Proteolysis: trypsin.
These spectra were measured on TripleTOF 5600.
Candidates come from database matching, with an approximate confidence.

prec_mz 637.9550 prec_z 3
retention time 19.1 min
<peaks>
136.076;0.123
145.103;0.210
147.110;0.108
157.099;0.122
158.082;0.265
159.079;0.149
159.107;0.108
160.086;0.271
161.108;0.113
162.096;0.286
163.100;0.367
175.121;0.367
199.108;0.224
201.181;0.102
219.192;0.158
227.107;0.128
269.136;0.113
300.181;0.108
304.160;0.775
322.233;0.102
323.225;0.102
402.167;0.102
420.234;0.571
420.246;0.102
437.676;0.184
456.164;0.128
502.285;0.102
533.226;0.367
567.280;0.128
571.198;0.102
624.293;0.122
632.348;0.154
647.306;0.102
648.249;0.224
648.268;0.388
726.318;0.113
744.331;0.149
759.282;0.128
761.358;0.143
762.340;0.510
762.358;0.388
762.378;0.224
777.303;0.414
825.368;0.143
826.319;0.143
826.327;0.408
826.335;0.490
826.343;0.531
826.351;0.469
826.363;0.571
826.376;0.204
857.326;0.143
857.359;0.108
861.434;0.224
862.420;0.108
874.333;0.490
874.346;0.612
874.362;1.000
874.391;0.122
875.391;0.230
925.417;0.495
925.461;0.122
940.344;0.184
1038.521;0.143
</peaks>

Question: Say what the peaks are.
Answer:
y7: 874.362
y2: 304.160
b1: 420.234
b6: 925.417
b5: 826.351
y6: 777.303
y5: 648.268
b5-64: 762.358
y1: 175.121
y4: 533.226
y7(2+): 437.676
b7: 1038.521
y7-17: 857.326
b2: 567.280
y6-18: 759.282
b3: 624.293
y3-17: 402.167
internal PEDND: 571.198

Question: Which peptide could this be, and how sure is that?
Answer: (itraq8)-DM(ox)GSDVIPEDNDER
Assignment confidence: 99%